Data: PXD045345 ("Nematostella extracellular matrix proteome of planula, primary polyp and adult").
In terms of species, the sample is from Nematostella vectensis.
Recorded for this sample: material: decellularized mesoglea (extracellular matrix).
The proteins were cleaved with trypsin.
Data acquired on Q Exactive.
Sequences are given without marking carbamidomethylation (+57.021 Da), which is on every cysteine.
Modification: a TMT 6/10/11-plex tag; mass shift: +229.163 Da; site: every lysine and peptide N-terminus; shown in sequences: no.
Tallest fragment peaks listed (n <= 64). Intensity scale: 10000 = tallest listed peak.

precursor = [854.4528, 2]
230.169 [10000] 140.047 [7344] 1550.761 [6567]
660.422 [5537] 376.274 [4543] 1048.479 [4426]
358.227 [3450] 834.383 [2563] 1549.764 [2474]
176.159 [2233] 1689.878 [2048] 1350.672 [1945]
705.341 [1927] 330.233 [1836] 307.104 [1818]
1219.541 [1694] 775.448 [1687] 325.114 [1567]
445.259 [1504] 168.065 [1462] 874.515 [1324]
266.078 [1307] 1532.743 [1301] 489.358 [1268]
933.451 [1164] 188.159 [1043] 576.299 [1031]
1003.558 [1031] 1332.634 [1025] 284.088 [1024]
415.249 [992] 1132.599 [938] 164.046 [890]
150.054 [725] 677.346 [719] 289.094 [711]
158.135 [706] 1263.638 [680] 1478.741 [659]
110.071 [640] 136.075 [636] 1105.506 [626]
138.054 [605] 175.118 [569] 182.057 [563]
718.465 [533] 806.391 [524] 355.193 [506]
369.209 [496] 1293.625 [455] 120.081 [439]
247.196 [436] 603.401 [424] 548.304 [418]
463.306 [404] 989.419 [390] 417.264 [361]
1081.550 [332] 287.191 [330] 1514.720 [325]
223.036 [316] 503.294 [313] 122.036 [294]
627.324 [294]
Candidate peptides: {"QSMEEVDGNLK": "very high"}
Modified residues: only the fixed ones; Calculated mass: 1706.8915 Da; Error: -0.3 ppm; Intensity explained: 55%; Protein's organism: Nematostella vectensis; Measured neutral mass: 1706.891 Da
Fragment ions:
230.169 whole tag
330.233 a1
358.227 b1
376.274 y1
417.264 a2
445.259 b2
489.358 y2
548.304 a3
576.299 b3
603.401 y3
660.422 y4
677.346 a4
705.341 b4
775.448 y5
806.391 a5
834.383 b5
874.515 y6
933.451 b6
1003.558 y7
1048.479 b7
1105.506 b8
1132.599 y8
1219.541 b9
1263.638 y9
1332.634 b10
1350.672 y10